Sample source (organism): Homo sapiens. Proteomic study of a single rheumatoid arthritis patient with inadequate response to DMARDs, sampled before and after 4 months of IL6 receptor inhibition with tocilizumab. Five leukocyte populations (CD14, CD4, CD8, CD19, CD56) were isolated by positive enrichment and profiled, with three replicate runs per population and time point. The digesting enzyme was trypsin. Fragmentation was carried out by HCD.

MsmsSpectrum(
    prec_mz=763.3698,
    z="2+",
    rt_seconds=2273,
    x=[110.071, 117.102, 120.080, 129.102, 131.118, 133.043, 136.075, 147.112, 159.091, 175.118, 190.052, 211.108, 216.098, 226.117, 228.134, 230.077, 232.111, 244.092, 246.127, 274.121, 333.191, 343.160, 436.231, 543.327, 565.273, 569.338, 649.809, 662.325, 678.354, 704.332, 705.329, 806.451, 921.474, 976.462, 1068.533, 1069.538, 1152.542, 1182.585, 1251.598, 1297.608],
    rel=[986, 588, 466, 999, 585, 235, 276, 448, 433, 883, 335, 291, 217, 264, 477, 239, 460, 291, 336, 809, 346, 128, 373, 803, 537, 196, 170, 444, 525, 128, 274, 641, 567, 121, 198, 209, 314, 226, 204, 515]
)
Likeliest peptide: VQDNFDKIEFNR picked at isotope +1
ID confidence: 90%
Also possible: none
Chemical formula: C67H101N19O22
Monoisotopic mass: 1523.7369 Da
Intensity explained: 37%
From protein: Switch-associated protein 70 (SWAP70, Q9UH65)
Observed mass: 1524.725 Da (M+1 peak)
Residues the ladder does not order: V1-Q2, F10-N11
Annotated peaks:
  175.118 y1 +R
  436.231 y3 +FN
  565.273 y4 +E
  678.354 y5 +I
  806.451 y6 +K
  921.474 y7 +D
  1068.533 y8 +F
  1182.585 y9 +N
  1297.608 y10 +D
  228.134 b2 +VQ
  343.160 b3 +D
  704.332 y11-H2O++
  211.108 b2-NH3
  120.080 F immonium
  1069.538 y8 M+1